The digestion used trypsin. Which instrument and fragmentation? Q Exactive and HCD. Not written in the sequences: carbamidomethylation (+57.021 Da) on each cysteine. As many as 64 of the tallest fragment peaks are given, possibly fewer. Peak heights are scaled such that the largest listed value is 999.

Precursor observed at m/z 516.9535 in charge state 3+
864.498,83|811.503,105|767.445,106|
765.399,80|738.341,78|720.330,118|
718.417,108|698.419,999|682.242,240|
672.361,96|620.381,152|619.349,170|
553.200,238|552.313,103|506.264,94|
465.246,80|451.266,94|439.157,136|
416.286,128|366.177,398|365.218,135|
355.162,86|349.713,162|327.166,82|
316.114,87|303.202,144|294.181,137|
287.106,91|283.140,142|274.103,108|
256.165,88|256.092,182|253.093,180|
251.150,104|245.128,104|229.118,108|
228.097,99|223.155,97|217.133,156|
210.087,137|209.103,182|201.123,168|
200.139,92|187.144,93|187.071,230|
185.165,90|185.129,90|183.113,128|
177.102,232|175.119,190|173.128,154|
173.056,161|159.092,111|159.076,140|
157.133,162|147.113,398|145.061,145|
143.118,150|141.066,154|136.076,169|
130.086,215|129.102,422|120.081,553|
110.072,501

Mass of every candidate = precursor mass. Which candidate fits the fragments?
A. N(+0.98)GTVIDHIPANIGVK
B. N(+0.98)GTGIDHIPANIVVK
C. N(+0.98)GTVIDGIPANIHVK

N(+0.98)GTVIDHIPANIGVK, choice A. Totals of matched b and y ions: 9 for A, 4 for B and 3 for C.

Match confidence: 98%
Ions assigned:
* 698.419 = y7+
* 110.072 = imm. H
* 129.102 = y1-H2O+
* 147.113 = y1+
* 366.177 = internal-IDH
* 130.086 = y1-NH3+
* 256.092 = b3-H2O+
* 349.713 = y7++
* 173.056 = b2+
* 145.061 = a2+
* 303.202 = y3+
* 283.140 = internal-PAN
* 416.286 = y4+
* 720.330 = b7-H2O+
* 274.103 = b3+
* 811.503 = y8+
* 552.313 = internal-PANIGV
* 355.162 = b4-H2O+
* 465.246 = internal-VIDH
* 738.341 = b7+